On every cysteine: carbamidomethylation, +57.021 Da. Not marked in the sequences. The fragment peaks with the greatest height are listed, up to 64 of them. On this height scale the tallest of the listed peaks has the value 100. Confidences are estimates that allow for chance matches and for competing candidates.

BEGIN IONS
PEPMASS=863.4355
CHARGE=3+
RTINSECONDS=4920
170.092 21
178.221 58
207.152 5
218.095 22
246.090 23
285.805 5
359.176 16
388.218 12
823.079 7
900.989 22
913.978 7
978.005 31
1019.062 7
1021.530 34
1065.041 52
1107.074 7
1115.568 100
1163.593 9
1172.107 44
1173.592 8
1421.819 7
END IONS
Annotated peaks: 913.98 y13++, 978.01 y15++ +GA, 1021.53 y16++ +S, 1065.04 y17++ +S, 1115.57 y18++ +T, 1172.11 y19++ +L, 246.09 b2 +NM, 359.18 b3 +L, 1163.59 y19-NH3++, 218.10 a2
Proposed peptide: NMLTSSGASFTYVK(gg)EIEVWRR (confidence 0.90)
Modified residues: a diglycine remnant of ubiquitin on K14 | Molecular formula: C114H178N32O35S | Precursor error: -0.2 ppm | Matched intensity: 68% | Bonds covered: 6 of 20 | Organism: Homo sapiens | Neutral mass: 2587.285 Da

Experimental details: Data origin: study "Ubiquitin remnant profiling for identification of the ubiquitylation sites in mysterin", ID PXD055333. The sample originates from Homo sapiens. Recorded for this sample: strain: HEK293T; material: cells; genotype: mysterin ATPase mutant (K2426A/K2775A) overexpression; extract: K-ε-GG ubiquitin remnant peptide enrichment. Proteins were subjected to digestion with trypsin. Data were collected with HCD fragmentation on Orbitrap Fusion Lumos.